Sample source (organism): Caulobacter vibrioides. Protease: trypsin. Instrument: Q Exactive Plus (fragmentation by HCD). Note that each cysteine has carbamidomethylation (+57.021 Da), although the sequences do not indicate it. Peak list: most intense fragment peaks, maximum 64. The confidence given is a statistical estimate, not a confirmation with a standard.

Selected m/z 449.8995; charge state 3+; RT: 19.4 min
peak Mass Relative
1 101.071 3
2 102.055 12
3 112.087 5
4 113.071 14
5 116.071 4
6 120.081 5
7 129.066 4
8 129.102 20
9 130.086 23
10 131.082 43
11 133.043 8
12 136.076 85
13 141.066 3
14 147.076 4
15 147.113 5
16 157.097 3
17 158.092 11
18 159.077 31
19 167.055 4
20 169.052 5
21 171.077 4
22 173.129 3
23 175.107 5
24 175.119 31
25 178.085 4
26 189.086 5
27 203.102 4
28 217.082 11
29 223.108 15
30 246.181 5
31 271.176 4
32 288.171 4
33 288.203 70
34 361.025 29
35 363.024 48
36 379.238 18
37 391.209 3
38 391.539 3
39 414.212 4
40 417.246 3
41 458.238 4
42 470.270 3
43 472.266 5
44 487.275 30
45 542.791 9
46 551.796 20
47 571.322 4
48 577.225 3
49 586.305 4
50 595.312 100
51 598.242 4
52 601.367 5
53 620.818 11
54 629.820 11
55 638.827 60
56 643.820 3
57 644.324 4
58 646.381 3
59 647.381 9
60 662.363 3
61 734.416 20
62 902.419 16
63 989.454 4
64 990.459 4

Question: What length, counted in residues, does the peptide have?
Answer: Residue count: 12.

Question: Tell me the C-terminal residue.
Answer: Arginine (R)

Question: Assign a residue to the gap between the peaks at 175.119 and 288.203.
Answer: The step is 113.084; leucine or isoleucine (L/I) has residue mass 113.084 and matches it.

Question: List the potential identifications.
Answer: ASSETDRALELR (confidence 0.99)

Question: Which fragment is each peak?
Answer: E immonium at 102.055 | R-NH3 immonium at 112.087 | a2 at 131.082 | b2-H2O at 141.066 | y1-NH3 at 158.092 | b2 at 159.077 | y1 at 175.119 | int(SE-CO) at 189.086 | int(SE) at 217.082 | y2-NH3 at 271.176 | y2 at 288.203 | y6^2 at 379.238 | y3 at 417.246 | int(RALE) at 470.270 | y8^2 at 487.275 | y9-H2O^2 at 542.791 | y9^2 at 551.796 | y10-H2O^2 at 586.305 | y10^2 at 595.312 | y5 at 601.367 | y11-H2O^2 at 629.820 | y11^2 at 638.827

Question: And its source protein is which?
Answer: RNA polymerase-binding transcription factor DksA (dksA, B8H0C0), residues 66 to 77.

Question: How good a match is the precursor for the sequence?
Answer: Error -1.7 ppm vs. calculated m/z 449.9003.